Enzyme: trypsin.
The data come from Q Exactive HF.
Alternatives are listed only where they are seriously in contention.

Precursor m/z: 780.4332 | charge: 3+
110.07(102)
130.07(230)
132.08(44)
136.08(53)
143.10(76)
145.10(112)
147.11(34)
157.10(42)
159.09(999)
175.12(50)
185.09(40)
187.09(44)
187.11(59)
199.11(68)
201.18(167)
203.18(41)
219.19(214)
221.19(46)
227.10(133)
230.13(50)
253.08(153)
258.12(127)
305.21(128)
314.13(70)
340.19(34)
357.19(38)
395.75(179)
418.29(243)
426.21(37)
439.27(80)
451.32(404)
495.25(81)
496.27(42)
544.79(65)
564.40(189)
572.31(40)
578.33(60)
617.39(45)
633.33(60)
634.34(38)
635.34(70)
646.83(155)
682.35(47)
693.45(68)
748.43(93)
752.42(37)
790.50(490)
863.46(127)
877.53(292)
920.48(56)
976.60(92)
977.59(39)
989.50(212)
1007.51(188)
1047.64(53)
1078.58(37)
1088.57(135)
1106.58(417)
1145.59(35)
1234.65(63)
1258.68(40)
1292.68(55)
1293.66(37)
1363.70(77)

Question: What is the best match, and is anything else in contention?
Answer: [iTRAQ8plex]-IC[Carbamidomethyl]GLDGSVWAVSPELK[iTRAQ8plex]
Match confidence: very strong, 99%

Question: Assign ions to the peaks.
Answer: 157.10 = SP-CO internal, 159.09 = imm W, 185.09 = SP internal, 187.11 = SV internal, 199.11 = PE-CO internal, 227.10 = PE internal, 230.13 = WA-CO internal, 258.12 = WA internal, 305.21 = intact tag, 314.13 = SPE internal, 340.19 = PEL internal, 357.19 = VWA internal, 395.75 = y4++, 418.29 = b1, 439.27 = y5++, 451.32 = y1, 564.40 = y2, 578.33 = b2, 635.34 = b3, 693.45 = y3, 748.43 = b4, 790.50 = y4, 863.46 = b5, 877.53 = y5, 920.48 = b6, 976.60 = y6, 989.50 = b7-H2O, 1007.51 = b7, 1047.64 = y7, 1078.58 = a8, 1088.57 = b8-H2O, 1106.58 = b8, 1292.68 = b9, 1363.70 = b10